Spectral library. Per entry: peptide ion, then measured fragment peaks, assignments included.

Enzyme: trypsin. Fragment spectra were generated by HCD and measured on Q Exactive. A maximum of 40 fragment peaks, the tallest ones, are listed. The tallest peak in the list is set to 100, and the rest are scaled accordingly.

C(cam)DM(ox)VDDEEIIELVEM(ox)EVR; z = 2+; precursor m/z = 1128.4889
[175.119 20] "y1"
[274.187 14] "y2"
[276.064 20] "b2"
[353.180 11]
[359.101 12] "b3-CH4SO"
[403.230 12] "y3"
[423.099 98] "b3"
[494.172 27] "a4"
[522.167 33] "b4"
[550.265 21] "y4"
[615.309 20] "y5-CH4SO"
[637.194 26] "b5"
[679.306 82] "y5"
[714.378 15] "y6-CH4SO"
[734.210 12] "b6-H2O"
[752.221 18] "b6"
[778.375 59] "y6"
[827.464 14] "y7-CH4SO"
[863.248 12] "b7-H2O"
[881.261 13] "b7"
[891.458 51] "y7"
[956.503 27] "y8-CH4SO"
[975.485 14]
[992.293 14] "b8-H2O"
[1010.305 35] "b8"
[1020.501 96] "y8"
[1069.586 30] "y9-CH4SO"
[1123.389 27] "b9"
[1133.585 100] "y9"
[1182.669 14] "y10-CH4SO"
[1236.464 12] "b10"
[1246.670 47] "y10"
[1365.513 13] "b11"
[1375.713 34] "y11"
[1504.753 22] "y12"
[1619.779 23] "y13"
[1670.806 16] "y14-CH4SO"
[1734.810 54] "y14"
[1787.914 21]
[1833.877 18] "y15"
Reliability: 99%